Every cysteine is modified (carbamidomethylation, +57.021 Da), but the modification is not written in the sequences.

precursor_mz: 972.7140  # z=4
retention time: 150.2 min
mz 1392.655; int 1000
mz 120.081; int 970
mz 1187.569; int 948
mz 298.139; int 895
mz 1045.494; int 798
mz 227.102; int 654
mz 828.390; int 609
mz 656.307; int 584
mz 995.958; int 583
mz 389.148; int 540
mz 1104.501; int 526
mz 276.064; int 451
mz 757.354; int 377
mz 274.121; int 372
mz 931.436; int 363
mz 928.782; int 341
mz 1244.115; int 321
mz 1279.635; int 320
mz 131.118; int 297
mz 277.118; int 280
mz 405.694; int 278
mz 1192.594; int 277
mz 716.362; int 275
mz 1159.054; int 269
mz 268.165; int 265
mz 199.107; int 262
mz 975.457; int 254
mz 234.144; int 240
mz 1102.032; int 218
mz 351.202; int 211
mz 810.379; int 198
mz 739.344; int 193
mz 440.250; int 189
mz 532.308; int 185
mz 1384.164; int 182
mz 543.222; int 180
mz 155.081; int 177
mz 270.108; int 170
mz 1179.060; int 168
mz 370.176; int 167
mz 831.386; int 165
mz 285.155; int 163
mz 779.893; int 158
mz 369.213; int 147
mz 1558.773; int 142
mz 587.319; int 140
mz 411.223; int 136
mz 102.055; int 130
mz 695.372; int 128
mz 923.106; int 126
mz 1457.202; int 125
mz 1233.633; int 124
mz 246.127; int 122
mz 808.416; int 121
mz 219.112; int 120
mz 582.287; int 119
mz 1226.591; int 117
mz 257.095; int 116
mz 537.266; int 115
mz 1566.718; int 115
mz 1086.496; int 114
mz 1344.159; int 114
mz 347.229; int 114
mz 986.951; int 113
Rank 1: ICDPGLTAFEPEALGNLVEGMDFHRFYFENALSK (confidence 99%)
Mods: only the fixed ones; Molecular formula: C176H259N43O53S2; Monoisotopic mass: 3886.8335 Da; Error: -1.7 ppm; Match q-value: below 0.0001; Protein: Calcium/calmodulin-dependent protein kinase type II subunit delta (CAMK2D, Q13557); Location: 372-405; Taxon: Homo sapiens; Order not fixed by the main ion series: I1-C2, P4-G5, G20-D22, F23-Y27, F28-E29, N30-A31, S33-K34
Explained peaks:
  234.144 y2
  347.229 y3
  532.308 y5
  808.416 y7
  1558.773 y12
  779.893 y12^2
  931.436 y15^2
  995.958 y16^2
  1045.494 y17^2
  1102.032 y18^2
  1159.054 y19^2
  1187.569 y20^2
  1244.115 y21^2
  1279.635 y22^2
  1344.159 y23^2
  928.782 y24^3
  1457.202 y25^2
  274.121 b2
  389.148 b3
  543.222 b5
  656.307 b6
  757.354 b7
  828.390 b8
  975.457 b9
  1104.501 b10
  986.951 y16-H2O^2
  1179.060 y20-NH3^2
  1384.164 y24-NH3^2
  739.344 b7-H2O
  810.379 b8-H2O
  1086.496 b10-H2O
  246.127 a2
  155.081 PG internal
  199.107 EP-CO internal
  219.112 AF internal
  227.102 EP internal
  268.165 PGL internal
  270.108 DPG internal
  276.064 CD internal
  277.118 FE internal
  285.155 LGN internal
  298.139 PEA internal
  369.213 PGLT internal
  411.223 PEAL internal
  440.250 PGLTA internal
  582.287 PEALGN internal
  587.319 PGLTAF internal
  102.055 imm. E
  120.081 imm. F

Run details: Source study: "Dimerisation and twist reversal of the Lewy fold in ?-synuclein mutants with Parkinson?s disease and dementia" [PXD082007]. The sample is from Homo sapiens. The sample: material: brain; extract: sarkosyl-insoluble fraction; clinical group: Parkinson's disease; method: label-free LC-MS/MS, Q Exactive Plus. The digest was prepared with trypsin. Fragmentation mode: HCD.